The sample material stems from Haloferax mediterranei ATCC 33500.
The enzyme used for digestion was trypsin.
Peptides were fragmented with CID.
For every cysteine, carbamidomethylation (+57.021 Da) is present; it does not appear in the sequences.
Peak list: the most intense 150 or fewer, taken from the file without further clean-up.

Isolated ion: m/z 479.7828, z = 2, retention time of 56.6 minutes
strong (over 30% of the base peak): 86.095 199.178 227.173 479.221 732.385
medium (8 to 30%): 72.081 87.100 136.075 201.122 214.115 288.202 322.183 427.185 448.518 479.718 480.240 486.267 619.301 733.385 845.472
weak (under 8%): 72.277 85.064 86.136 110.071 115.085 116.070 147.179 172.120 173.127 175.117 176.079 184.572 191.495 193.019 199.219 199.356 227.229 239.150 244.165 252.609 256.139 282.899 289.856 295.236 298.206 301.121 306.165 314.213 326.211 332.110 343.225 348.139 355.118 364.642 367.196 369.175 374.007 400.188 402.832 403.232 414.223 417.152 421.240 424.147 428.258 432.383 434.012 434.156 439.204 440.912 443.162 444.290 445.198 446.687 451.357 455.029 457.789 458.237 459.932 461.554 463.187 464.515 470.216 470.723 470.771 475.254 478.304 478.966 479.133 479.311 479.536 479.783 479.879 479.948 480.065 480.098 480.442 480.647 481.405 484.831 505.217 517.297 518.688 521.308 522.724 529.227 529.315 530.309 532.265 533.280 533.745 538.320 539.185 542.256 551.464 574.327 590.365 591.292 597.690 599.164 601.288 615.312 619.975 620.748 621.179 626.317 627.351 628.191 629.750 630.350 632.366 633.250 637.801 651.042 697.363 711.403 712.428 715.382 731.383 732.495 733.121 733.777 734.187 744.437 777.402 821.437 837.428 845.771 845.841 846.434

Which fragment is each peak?
y1 175.12, y2 288.20, y3 403.23, y4 532.27, y5 619.30, y6 732.39, y7 845.47, b2 227.17, y5-H2O 601.29, b5-H2O 538.32, a2 199.18, p-H2O^2 470.77, p^2 479.78, internal IS-CO 173.13, internal IS 201.12, Imm-L/I 86.10, Imm-L/I iso1 87.10, y6 iso1 733.39

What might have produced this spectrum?
LLISEDLR
P(correct): 99%

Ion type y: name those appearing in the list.
y1, y2, y3, y4, y5, y6 and y7.

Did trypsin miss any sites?
No.

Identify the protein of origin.
Peptide chain release factor subunit 1 (erf1, I3R1D6), residues 320 to 327.